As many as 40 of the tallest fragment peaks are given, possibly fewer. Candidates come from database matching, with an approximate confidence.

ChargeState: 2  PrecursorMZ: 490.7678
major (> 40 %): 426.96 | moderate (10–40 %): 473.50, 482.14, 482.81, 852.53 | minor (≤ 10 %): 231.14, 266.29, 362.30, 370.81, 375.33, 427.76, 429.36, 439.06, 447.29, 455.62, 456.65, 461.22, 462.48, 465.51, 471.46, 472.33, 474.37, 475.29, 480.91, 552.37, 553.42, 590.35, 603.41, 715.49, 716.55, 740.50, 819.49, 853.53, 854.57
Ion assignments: 426.96 y6++, 482.14 p-H2O++, 852.53 y6, 715.49 y5, 853.53 y6 isotope, 716.55 y5 isotope, 552.37 y4
ID: KHYITYR
Confidence: fairly high, 90%
Formula: C46H69N13O11
Error: -3.0 ppm
Share of listed intensity explained: 58%
Bond coverage: 3 of 6
Residues the ladder does not order: I4-R7

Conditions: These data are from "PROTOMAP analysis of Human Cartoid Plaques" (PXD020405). Organism(s): Homo sapiens. Peptides were produced with trypsin as the protease. Fragment ions were generated by CID. Fragment masses are of low resolution, good to about 0.5 m/z.